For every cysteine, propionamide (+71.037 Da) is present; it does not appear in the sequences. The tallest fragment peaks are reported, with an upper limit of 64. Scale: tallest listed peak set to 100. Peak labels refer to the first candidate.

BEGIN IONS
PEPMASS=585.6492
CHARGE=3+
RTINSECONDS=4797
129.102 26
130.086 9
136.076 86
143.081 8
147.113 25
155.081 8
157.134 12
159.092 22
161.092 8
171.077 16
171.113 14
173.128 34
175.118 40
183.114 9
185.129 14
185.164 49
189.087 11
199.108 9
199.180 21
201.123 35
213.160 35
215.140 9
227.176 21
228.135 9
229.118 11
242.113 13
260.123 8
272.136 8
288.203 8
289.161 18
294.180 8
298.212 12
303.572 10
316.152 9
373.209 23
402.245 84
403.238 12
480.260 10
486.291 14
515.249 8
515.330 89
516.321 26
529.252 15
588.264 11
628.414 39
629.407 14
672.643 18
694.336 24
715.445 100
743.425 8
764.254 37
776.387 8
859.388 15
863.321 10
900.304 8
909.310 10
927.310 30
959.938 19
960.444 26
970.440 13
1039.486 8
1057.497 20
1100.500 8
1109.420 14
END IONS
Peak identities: {"y1-H2O": 129.102, "y1-NH3": 130.086, "Imm-Y": 136.076, "y1": 147.113, "Imm-W": 159.092, "a2": 161.092, "b2-H2O": 171.077, "b2": 189.087, "b3-H2O": 242.113, "b3": 260.123, "y2": 294.180, "internal AII": 298.212, "b4": 373.209, "y3": 480.260, "b5": 486.291, "y8^2": 529.252, "y6": 859.388, "y7": 960.444, "y8-H2O": 1039.486, "y8": 1057.497}
Sequences that fit:
- STAIILVPTSYEWFK: 99%
Theoretical neutral mass: 1753.9291 Da | Matched intensity: 28% | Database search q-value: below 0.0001 | Protein: All-trans-retinol 13,14-reductase (RETSAT, E1BDK9) | Organism: Bos taurus | Order not fixed by the main ion series: S1-T2, L6-V7, S10-E12
Probably mixed in: M[Oxidation]PCTEDYLSLILNR, charge 3, m/z 585.62; its peaks: y1 175.118, y2 289.161, y3 402.245, y4 515.330, y5 628.414, y6 715.445, b6 764.254

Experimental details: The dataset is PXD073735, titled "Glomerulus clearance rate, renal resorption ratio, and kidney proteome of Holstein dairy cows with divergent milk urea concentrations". Species sampled: Bos taurus. Conditions of this sample: strain: German Holstein; material: kidney cortex and medulla; medium: total mixed ration, 15% crude protein. Digestion enzyme: trypsin. Instrument: Q Exactive HF.